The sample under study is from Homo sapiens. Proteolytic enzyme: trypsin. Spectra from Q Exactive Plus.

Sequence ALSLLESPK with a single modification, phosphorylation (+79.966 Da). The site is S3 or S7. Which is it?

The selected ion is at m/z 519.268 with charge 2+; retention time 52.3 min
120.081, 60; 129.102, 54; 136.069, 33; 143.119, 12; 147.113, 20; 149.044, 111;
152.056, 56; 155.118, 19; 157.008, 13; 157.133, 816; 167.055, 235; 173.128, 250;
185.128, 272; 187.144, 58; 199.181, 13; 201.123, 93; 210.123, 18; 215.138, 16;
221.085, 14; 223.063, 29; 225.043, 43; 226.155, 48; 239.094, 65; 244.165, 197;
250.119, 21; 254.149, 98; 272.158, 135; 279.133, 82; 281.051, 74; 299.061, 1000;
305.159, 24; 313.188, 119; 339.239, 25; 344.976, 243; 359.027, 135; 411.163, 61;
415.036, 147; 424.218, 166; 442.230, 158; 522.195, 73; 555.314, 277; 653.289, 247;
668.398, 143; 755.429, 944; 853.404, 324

The fragment evidence, b3 at 272.158, y3 at 411.163 and y5 at 653.289, agrees with S7 but not with S3. ALSLLES[Phospho]PK, modified at S7.

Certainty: very strong
Interpreted peaks: y7-H3PO4 (755.429) | a2 (157.133) | y7 (853.404) | y5-H3PO4 (555.314) | b2 (185.128) | int LS-CO (173.128) | y5 (653.289) | y2 (244.165) | y4-H3PO4 (442.230) | y6-H3PO4 (668.398) | b3 (272.158) | y3-H3PO4 (313.188) | b3-H2O (254.149) | int LS (201.123) | y4-H2O (522.195) | y3 (411.163) | y1-H2O (129.102) | y2-H2O (226.155) | y1 (147.113)